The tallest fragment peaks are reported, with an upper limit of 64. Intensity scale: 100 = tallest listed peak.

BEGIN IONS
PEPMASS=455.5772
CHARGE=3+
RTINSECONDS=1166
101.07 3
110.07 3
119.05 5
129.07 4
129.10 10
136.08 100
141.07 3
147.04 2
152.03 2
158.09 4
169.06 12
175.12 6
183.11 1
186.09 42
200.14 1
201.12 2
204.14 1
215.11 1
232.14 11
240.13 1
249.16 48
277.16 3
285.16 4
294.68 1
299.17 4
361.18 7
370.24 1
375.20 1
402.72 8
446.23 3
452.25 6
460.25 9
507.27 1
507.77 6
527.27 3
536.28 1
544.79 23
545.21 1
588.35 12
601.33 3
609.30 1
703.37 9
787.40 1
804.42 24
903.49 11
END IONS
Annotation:
- imm. Q, 101.07
- imm. Y, 136.08
- y1-17, 158.09
- y1, 175.12
- VT-18 internal, 183.11
- GQ internal, 186.09
- VT internal, 201.12
- y2-17, 215.11
- y2, 232.14
- a2, 249.16
- b2, 277.16
- GQV internal, 285.16
- y5^2, 294.68
- IGQ internal, 299.17
- y3, 361.18
- y7^2, 402.72
- y8^2, 452.25
- y4, 460.25
- y9-18^2, 507.27
- y9-17^2, 507.77
- y10^2, 544.79
- y5, 588.35
- y11^2, 601.33
- y6, 703.37
- y7-17, 787.40
- y7, 804.42
- y8, 903.49
Assignment: YIGQVTDKVEGR
Confidence in the match: confident
Could also be: none
Mods: none
Elemental formula: C59H97N17O20
Error: +0.1 ppm
Bond coverage: 10 of 11
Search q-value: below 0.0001
Order not fixed by the main ion series: G3-Q4

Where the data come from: Protease used: trypsin. For these measurements the instrument was Q Exactive.